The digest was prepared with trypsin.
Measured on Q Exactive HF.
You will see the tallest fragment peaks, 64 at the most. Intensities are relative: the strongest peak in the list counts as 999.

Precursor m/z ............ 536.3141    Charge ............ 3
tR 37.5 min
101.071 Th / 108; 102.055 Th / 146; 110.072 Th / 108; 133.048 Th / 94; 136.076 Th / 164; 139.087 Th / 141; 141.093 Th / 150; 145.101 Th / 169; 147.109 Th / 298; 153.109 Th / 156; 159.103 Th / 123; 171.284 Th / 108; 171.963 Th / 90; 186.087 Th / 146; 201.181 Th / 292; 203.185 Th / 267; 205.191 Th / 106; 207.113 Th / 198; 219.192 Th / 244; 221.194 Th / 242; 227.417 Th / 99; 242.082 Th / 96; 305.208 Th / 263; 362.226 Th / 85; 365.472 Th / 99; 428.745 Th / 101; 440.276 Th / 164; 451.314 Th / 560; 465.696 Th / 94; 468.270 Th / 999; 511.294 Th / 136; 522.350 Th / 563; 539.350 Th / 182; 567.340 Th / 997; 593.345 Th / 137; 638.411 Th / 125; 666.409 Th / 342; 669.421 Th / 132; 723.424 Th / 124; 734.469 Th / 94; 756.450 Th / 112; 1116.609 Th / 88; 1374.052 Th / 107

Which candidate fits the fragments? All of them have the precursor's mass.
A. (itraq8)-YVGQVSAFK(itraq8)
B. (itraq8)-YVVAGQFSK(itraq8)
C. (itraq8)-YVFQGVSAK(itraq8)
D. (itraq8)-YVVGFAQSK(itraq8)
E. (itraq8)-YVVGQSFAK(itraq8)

Result: E, (itraq8)-YVVGQSFAK(itraq8). b and y ions that find a matching peak: 5 for A, 4 for B, 4 for C, 5 for D and 8 for E.

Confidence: firm, 99%
Marked peaks: y1 (451.314) | y2 (522.350) | y3 (669.421) | y4 (756.450) | b1 (468.270) | b2 (567.340) | b3 (666.409) | b4 (723.424) | a1 (440.276) | a2 (539.350) | a3 (638.411) | int(GQ) (186.087) | immonium Q (101.071) | immonium Y (136.076) | cleaved tag (305.208)